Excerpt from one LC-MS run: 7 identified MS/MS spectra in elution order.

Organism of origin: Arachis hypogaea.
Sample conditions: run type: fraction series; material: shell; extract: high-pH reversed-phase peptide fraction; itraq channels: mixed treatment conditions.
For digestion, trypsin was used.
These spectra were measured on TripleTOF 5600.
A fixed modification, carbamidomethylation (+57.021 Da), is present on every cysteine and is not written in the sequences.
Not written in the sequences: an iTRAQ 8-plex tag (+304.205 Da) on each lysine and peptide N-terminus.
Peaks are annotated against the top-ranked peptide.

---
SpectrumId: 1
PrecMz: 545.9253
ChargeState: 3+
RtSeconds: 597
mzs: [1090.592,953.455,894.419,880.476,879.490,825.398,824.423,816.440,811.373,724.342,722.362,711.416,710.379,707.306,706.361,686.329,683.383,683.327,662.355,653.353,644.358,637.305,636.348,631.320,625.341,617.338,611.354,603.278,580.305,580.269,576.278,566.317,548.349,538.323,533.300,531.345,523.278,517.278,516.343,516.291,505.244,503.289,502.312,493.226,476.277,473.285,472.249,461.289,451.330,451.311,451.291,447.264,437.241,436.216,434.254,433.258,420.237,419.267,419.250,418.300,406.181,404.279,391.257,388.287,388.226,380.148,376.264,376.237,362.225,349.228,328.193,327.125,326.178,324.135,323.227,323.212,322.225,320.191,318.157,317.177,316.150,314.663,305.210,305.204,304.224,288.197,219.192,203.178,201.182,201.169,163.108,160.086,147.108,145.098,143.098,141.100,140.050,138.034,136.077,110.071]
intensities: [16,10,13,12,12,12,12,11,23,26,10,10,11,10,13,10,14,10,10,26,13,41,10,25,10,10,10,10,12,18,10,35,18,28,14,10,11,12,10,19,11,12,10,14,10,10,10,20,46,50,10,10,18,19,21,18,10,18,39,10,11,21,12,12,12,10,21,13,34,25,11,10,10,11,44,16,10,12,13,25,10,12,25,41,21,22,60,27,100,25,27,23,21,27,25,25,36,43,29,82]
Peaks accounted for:
- cleaved tag, 305.210
- a2, 391.257
- y9^2, 406.181
- b2, 419.250
- y5-H2O, 505.244
- a3, 538.323
- b3, 566.317
- y6, 580.269
- y7, 637.305
- b4, 653.353
- y8-NH3, 707.306
- b5, 710.379
- y8, 724.342
- y9, 811.373
- b6, 825.398
- b7-H2O, 894.419
Match: GGFSGDSSGGSGFGR
ID confidence: near certain
Alternative assignments: none

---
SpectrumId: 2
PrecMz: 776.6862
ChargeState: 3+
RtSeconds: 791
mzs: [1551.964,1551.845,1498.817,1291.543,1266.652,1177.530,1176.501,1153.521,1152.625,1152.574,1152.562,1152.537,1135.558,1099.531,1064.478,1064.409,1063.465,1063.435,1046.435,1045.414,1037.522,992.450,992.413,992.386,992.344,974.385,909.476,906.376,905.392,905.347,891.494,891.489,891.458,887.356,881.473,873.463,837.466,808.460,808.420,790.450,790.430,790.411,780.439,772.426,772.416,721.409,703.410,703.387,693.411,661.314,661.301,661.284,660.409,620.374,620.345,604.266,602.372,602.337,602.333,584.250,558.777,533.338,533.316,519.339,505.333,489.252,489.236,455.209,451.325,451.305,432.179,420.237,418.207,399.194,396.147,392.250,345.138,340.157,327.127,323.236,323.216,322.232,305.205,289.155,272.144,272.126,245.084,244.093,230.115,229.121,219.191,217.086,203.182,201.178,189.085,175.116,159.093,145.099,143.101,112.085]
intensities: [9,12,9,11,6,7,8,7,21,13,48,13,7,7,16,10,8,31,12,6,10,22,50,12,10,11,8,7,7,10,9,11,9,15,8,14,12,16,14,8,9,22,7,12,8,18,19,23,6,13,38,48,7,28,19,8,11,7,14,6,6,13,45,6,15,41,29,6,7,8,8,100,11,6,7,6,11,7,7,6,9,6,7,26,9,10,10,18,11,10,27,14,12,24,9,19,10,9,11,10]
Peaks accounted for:
- imm. R-NH3, 112.085
- y1, 175.116
- y2, 289.155
- internal TQD-H2O, 327.127
- internal TQD, 345.138
- a1, 392.250
- y3, 418.207
- b1, 420.237
- y4, 489.236
- a2, 505.333
- b2, 533.316
- b3-H2O, 602.337
- y5, 604.266
- b3, 620.345
- y6, 661.284
- b4-H2O, 703.387
- b4, 721.409
- a5, 780.439
- b5-H2O, 790.430
- b5, 808.420
- y8-H2O, 887.356
- b6-H2O, 891.458
- y8, 905.347
- b6, 909.476
- y9-H2O, 974.385
- y9, 992.386
- b7, 1037.522
- y10-H2O, 1045.414
- y10, 1063.435
- b8-NH3, 1135.558
- b8, 1152.574
- y11, 1176.501
- y12, 1291.543
Match: DISTSTQDLASEDGDAENR
ID confidence: near certain
Alternative assignments: none

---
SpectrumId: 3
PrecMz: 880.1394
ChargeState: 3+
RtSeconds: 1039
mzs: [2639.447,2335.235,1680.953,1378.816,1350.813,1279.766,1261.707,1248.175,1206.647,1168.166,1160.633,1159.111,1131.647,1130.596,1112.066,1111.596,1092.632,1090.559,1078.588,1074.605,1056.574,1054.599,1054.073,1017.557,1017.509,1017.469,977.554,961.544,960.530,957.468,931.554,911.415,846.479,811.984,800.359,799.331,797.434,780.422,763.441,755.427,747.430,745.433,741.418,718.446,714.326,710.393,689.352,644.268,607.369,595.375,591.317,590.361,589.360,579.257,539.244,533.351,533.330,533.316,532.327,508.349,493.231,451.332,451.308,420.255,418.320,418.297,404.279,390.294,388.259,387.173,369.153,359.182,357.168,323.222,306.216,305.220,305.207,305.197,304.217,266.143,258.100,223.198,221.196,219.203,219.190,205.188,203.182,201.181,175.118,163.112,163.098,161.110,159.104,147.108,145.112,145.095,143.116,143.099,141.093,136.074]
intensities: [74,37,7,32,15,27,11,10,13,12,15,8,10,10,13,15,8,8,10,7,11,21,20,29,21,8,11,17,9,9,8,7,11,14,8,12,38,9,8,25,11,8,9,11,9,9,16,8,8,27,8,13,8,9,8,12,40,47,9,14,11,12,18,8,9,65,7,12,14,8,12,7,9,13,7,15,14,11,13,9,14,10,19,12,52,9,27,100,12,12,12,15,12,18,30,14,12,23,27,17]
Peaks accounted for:
- imm. Y, 136.074
- a1, 390.294
- b1, 418.297
- y2, 508.349
- b3, 589.360
- y3, 595.375
- y4, 710.393
- y5, 797.434
- y7, 1017.509
- y14^2, 1054.073
- y8, 1130.596
Match: INGKQEVMIGYSDSGK
ID confidence: very likely
Alternative assignments: none

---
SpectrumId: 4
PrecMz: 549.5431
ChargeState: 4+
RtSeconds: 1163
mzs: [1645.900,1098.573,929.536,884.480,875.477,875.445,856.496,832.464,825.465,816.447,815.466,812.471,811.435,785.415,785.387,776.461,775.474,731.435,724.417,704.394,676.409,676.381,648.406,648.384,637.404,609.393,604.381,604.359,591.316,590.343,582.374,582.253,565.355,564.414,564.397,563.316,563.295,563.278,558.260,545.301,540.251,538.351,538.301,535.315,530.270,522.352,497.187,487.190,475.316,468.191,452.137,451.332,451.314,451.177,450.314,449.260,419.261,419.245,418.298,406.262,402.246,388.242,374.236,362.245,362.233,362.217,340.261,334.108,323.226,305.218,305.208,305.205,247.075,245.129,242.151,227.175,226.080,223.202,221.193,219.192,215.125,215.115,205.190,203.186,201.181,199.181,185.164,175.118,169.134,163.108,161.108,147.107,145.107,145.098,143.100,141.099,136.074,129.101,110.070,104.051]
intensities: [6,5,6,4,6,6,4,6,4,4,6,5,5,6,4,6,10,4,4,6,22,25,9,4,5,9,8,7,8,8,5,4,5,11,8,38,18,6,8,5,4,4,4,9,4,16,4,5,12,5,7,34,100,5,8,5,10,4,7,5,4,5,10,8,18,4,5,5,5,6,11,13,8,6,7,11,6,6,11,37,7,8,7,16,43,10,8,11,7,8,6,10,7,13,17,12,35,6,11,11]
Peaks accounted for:
- imm. M, 104.051
- imm. Y, 136.074
- internal MDS, 334.108
- b1, 362.233
- b2, 449.260
- y1, 451.314
- y2, 522.352
- a3, 535.315
- b3-H2O, 545.301
- b3, 563.316
- y3, 609.393
- b4, 676.381
- y4, 724.417
- b5, 775.474
- y5, 811.435
Match: GSNIVIMDSYSDSAK
ID confidence: near certain
Alternative assignments: none

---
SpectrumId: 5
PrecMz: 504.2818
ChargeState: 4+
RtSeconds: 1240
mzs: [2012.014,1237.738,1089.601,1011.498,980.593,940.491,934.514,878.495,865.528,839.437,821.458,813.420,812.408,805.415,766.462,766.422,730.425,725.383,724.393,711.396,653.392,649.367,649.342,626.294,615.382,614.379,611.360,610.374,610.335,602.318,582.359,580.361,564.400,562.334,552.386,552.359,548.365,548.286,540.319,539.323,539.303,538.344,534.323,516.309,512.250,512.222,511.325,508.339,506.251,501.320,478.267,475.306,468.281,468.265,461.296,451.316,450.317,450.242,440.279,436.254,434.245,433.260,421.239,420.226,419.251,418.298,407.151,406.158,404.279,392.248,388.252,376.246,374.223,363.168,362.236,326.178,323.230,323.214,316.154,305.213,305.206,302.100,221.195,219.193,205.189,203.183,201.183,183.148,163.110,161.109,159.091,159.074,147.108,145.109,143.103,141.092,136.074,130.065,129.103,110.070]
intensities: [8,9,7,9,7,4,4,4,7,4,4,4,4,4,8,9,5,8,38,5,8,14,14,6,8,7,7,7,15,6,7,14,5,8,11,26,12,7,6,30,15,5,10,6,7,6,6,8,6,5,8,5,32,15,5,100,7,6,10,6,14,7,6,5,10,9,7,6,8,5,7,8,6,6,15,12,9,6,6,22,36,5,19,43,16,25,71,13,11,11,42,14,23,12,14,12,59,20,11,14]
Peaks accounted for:
- imm. Y, 136.074
- internal DAD, 302.100
- cleaved tag, 305.213
- a1, 440.279
- y1, 451.316
- b1, 468.281
- a2, 511.325
- b2, 539.323
- y2, 552.359
- a3, 582.359
- b4, 724.393
- b5, 821.458
- b6, 934.514
Match: YAANPLDADNLTK
ID confidence: near certain
Alternative assignments: none

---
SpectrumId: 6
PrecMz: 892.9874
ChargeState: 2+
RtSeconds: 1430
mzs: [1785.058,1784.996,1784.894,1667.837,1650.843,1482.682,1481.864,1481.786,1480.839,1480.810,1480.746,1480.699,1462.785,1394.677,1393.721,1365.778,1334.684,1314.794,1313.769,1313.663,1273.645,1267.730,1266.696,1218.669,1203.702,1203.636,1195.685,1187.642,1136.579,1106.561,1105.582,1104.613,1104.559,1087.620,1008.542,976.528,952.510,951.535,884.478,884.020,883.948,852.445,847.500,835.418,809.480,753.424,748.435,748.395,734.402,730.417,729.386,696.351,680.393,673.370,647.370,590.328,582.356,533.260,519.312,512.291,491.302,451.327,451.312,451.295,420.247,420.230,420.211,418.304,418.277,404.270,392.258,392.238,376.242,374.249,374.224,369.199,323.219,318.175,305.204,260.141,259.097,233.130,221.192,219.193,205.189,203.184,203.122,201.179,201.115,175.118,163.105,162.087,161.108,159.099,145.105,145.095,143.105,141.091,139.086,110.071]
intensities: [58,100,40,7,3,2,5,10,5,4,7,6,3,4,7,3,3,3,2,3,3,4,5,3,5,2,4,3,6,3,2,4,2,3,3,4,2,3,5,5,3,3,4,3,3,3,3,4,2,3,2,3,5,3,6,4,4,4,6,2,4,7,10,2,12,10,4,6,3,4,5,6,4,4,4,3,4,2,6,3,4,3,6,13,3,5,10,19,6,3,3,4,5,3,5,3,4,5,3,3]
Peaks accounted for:
- a1, 392.238
- b1, 420.247
- y1, 451.312
- b2, 519.312
- y2, 582.356
- b4, 647.370
- b5-H2O, 730.417
- y4, 809.480
- prec-NH3^2, 884.478
- b7, 976.528
- y8, 1195.685
- b9, 1203.636
- y9, 1266.696
- b10, 1334.684
- y10, 1365.778
- prec, 1784.996
Match: DVAGTVEQVMK
ID confidence: very likely
Alternative assignments: none

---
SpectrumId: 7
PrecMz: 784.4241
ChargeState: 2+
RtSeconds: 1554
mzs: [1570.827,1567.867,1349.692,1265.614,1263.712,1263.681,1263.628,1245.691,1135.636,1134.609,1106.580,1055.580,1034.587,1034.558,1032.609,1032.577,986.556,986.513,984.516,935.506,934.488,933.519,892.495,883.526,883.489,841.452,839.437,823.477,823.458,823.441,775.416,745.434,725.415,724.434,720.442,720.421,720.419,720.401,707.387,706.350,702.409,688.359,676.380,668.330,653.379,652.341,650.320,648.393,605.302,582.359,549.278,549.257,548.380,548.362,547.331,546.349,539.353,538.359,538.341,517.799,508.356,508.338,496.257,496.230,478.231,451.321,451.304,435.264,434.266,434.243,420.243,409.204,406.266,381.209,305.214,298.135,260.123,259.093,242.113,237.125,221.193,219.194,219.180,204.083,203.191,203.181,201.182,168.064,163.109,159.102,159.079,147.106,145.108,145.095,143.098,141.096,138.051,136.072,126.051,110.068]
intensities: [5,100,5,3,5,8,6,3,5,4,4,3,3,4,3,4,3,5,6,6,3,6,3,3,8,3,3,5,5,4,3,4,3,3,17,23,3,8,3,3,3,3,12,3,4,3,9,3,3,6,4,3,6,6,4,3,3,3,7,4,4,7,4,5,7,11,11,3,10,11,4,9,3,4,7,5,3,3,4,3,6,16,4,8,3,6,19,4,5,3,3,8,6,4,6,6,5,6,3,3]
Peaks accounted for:
- cleaved tag, 305.214
- a1, 406.266
- y1, 451.321
- b2, 547.331
- y2, 582.359
- a3, 648.393
- b3, 676.380
- y3, 745.434
- prec-H2O^2, 775.416
- b4, 823.458
- y4, 892.495
- b5, 986.513
- y6, 1134.609
- prec, 1567.867
Match: ELEFYMK
ID confidence: very likely
Alternative assignments: none